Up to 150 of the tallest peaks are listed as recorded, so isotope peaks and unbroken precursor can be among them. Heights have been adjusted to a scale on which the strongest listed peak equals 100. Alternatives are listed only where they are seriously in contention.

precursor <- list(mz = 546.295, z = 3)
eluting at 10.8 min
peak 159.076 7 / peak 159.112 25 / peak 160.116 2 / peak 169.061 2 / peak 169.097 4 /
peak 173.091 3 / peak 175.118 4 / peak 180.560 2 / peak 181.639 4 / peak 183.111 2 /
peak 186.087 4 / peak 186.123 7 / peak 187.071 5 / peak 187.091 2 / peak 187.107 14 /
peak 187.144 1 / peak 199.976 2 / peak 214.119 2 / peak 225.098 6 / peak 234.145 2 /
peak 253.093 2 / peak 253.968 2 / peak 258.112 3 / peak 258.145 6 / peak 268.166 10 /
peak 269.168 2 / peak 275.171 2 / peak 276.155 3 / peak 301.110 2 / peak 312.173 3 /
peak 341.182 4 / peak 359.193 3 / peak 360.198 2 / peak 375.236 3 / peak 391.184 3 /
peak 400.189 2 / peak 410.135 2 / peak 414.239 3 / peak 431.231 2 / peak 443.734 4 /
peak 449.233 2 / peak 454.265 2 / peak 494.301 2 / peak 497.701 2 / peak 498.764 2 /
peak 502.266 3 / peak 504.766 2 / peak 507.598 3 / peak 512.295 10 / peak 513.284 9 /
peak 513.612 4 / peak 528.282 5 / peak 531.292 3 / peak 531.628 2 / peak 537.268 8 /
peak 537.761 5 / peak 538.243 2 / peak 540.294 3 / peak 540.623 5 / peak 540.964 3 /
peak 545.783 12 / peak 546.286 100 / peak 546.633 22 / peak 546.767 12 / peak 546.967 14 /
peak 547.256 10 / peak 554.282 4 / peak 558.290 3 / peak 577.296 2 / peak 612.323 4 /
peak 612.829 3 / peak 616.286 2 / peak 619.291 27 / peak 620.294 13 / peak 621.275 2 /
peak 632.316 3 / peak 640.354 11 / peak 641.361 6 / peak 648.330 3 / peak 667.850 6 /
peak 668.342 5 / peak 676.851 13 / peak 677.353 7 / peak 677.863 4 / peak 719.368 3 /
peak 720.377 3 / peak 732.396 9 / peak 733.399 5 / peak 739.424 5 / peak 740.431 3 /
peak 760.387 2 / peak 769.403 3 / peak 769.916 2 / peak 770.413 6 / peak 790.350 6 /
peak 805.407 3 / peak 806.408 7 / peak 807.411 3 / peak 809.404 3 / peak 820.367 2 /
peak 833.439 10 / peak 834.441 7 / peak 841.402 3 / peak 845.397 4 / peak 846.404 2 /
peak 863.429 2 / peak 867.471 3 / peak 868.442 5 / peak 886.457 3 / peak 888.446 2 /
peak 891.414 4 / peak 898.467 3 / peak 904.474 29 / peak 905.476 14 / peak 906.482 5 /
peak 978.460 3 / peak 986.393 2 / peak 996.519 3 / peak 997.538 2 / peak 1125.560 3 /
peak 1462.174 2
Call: VK(cam)EVQEQVQHTVR
Certainty: probable, 90%
Runners-up: none close
Mods: carbamidomethylation on K2; Molecular formula: C69H117N23O23; Calculated mass: 1635.8693 Da; Bond coverage: 10 of 12; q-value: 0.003; Species: Saccharomyces cerevisiae; Neutral mass: 1635.863 Da; Order not fixed by the main ion series: V4-Q5, T11-V12
Fragment assignments: y_1 at 175.118, b_2-NH3 at 268.166, b_2-NH3 iso1 at 269.168, b_5-H2O++ at 312.173, y_3 at 375.236, b_3 at 414.239, y_8++ at 498.764, y_4 at 512.295, precursor-H2O+++ at 540.294, precursor-NH3+++ at 540.623, b_9-H2O++ at 554.282, y_10++ at 612.323, y_10++ iso1 at 612.829, y_5 at 640.354, y_5 iso1 at 641.361, y_11-H2O++ at 667.850, y_11-NH3++ at 668.342, y_11++ at 676.851, y_11++ iso1 at 677.353, y_6 at 739.424, y_6 iso1 at 740.431, y_12++ at 769.403, b_6 at 770.413, y_7 at 867.471, b_7 at 898.467, y_8 at 996.519, b_8 at 997.538

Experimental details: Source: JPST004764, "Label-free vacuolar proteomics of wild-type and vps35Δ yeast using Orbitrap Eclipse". Taxon: Saccharomyces cerevisiae. The proteins were cleaved with trypsin. How were the spectra acquired? On Orbitrap Eclipse, using HCD.